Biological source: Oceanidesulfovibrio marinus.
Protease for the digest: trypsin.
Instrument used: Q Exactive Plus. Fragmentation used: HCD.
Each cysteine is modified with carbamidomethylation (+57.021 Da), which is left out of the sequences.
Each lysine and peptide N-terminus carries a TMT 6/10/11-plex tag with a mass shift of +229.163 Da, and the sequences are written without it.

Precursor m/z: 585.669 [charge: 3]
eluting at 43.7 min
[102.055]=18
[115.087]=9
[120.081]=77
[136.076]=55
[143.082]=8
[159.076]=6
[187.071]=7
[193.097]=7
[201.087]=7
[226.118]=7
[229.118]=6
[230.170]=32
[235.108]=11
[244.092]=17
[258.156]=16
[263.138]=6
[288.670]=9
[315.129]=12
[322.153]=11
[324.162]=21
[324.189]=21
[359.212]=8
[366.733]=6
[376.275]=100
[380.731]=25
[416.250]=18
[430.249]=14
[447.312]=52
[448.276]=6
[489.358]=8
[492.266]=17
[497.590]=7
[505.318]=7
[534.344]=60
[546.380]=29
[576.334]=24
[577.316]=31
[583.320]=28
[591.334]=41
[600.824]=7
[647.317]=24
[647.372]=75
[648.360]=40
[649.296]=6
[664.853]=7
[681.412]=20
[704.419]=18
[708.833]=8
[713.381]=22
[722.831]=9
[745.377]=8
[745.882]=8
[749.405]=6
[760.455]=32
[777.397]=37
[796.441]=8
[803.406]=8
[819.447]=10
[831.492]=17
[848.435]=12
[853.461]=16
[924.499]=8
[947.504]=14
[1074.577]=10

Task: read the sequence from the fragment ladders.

The precursor at m/z 585.669 with charge 3+ has a neutral mass of 1753.985 Da.

Reading from the C-terminal end, the y series starts at water plus a proton (19.018):
y1 376.275: +357.257 = K(+229.16)
y2 447.312: +71.037 = A
y3 534.344: +87.032 = S
y4 681.412: +147.068 = F
y5 796.441: +115.029 = D
y6 853.461: +57.020 = G
y7 924.499: +71.038 = A
Going from the last y ion to the whole peptide (MH+): 830.49 = an unresolved gap

We read the b series from the N-terminus, starting from a proton (1.007):
b2 448.276: +447.269 = a gap, perhaps A + F, after taking off the terminal +229.16
b3 576.334: +128.058 = Q
b4 647.372: +71.038 = A
b5 760.455: +113.083 = L/I
b6 831.492: +71.037 = A
b? 1074.577: +243.085 = a gap, perhaps D + Q, or E + N, or G + W

Reading, N- to C-terminus: <gap 447.269>QALAAGDFSAK (unresolved stretches are given as masses). Any L could be I.

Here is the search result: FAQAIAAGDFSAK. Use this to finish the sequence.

447.269 Da is [TMT6plex]-FA, whose residues add up to 447.268.
The whole peptide comes to 1753.977 Da, against 1753.985 measured.

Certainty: firm, 99%
Explained peaks: {"376.275": "y1", "447.312": "y2", "534.344": "y3", "681.412": "y4", "796.441": "y5", "853.461": "y6", "924.499": "y7", "448.276": "b2", "576.334": "b3", "647.372": "b4", "760.455": "b5", "831.492": "b6", "1074.577": "b9", "244.092": "int AGD", "315.129": "int AAGD", "120.081": "F immonium", "230.170": "tag ion"}